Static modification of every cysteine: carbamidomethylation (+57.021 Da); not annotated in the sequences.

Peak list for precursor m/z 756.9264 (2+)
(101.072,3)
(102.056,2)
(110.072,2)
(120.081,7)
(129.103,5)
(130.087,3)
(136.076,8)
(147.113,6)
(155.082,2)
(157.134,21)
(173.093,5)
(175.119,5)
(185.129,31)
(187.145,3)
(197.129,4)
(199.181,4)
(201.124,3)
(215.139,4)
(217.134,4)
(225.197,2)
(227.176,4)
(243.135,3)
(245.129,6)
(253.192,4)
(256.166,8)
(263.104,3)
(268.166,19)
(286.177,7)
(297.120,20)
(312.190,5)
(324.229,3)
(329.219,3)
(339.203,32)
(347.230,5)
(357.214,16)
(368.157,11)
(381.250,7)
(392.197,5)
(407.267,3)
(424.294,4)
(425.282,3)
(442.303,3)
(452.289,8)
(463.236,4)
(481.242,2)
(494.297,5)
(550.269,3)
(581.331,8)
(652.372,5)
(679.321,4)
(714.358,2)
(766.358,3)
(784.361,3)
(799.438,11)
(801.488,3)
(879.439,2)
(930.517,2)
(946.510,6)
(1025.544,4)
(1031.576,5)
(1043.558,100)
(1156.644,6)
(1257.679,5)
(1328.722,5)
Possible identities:
1. ALATLPFFASFSLK (99%)
Calculated monoisotopic mass: 1511.8388 Da
Mass error: -0.4 ppm
Matched intensity: 75%
Cleavages seen: 11 of 13
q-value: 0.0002
Protein: Tb-292 membrane associated protein (Tb03.5L5.760, Q580S2)
Fragment annotation:
immonium F	120.08
y1-H2O	129.10
y1-NH3	130.09
y1	147.11
internal AT-H2O	155.08
a2	157.13
internal AT	173.09
b2	185.13
internal TL-CO	187.15
internal TL-H2O	197.13
internal SL	201.12
internal TL	215.14
internal PF-CO	217.13
internal PF	245.13
b3	256.17
internal LAT-H2O	268.17
internal LAT	286.18
internal TLP	312.19
y3-H2O	329.22
b4-H2O	339.20
y3	347.23
b4	357.21
internal PFF	392.20
b5-H2O	452.29
internal PFFA	463.24
y4	494.30
internal PFFAS	550.27
y5	581.33
y6	652.37
y7	799.44
y8	946.51
y9-H2O	1025.54
y9	1043.56
y10	1156.64
y12	1328.72

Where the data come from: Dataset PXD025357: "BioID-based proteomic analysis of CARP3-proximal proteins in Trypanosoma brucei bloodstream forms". Species of origin: Trypanosoma brucei. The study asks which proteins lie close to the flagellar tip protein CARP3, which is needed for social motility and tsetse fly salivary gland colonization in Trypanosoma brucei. Sample conditions: material: cells; time: bloodstream form. Proteolysis was carried out with trypsin. Data were collected on Q Exactive. These are deconvoluted peaks, so an ion of higher charge, the precursor included, can appear at its 1+ m/z.